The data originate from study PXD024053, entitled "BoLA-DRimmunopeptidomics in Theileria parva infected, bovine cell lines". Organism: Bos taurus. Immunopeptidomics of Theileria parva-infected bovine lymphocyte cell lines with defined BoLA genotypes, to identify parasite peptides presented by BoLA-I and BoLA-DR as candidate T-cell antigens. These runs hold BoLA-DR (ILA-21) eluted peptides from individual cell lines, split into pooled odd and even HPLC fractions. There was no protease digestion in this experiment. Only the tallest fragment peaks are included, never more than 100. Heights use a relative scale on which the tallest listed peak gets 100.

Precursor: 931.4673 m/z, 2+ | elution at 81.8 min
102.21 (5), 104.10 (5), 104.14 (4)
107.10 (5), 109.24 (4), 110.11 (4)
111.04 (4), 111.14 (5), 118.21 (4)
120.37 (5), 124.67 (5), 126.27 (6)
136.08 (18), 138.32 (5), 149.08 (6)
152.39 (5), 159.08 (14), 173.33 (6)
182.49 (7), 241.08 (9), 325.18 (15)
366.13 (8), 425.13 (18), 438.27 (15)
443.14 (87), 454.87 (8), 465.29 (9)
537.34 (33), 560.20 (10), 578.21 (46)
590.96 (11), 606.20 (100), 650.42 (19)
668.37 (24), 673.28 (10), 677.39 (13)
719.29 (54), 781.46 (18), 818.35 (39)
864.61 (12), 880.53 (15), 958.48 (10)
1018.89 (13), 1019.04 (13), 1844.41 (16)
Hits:
#1 (-17.03)-QESDYIVMPNILVLSAS (very likely)
Modified residues: cyclisation to pyroglutamate on the N-terminus | Calculated mass: 1860.9179 Da | Taxon: Bos taurus | Measured neutral mass: 1860.920 Da
Identified fragments: b2+ (241.08), b4+ (443.14), b5+ (606.20), b6+ (719.29), b7+ (818.35), y2-H2O+ (159.08), b4-H2O+ (425.13), a5+ (578.21), int(PNI) (325.18), int(SDY) (366.13), int(PNIL) (438.27), int(PNILV) (537.34), int(PNILVL) (650.42), immonium Y (136.08)